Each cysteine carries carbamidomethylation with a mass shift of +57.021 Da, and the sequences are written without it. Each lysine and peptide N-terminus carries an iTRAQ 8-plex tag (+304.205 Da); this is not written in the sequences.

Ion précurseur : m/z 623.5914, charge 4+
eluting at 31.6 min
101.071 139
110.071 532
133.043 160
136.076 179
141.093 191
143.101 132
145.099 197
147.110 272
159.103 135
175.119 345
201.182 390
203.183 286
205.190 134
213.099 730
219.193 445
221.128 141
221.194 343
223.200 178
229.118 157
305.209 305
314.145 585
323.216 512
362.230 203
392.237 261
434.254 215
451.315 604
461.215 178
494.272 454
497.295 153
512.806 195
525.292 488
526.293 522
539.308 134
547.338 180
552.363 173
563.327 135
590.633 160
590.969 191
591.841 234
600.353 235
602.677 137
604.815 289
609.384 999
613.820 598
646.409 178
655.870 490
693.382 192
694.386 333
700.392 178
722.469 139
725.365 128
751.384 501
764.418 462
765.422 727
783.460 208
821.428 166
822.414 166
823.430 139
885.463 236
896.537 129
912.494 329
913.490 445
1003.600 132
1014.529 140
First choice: EIVHIQTGQCGNQIGTK
Match confidence: confident
PTMs: only the fixed ones | Monoisotopic mass: 2490.3474 Da | Share of listed intensity explained: 28% | Bonds covered: 14 of 16 | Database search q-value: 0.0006 | Measured neutral mass: 2490.336 Da | Stretches of unproven order: C10-N12
Matched peaks: {"101.071": "immonium Q", "110.071": "immonium H", "133.043": "immonium C(cam)", "392.237": "b4^2+", "434.254": "b1", "451.315": "y1", "512.806": "b6^2+", "547.338": "b2", "552.363": "y2", "563.327": "b7^2+", "591.841": "b8^2+", "609.384": "y3", "646.409": "b3", "655.870": "b9^2+", "722.469": "y4", "725.365": "y11-18^2+", "783.460": "b4", "821.428": "b12^2+", "896.537": "b5"}

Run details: Sample source (organism): Penaeus vannamei. Sample conditions: material: hepatopancreas; treatment: white spot syndrome virus infection; time: 12 h post infection. The sample was digested using trypsin. Note that the instrument was Q Exactive HF.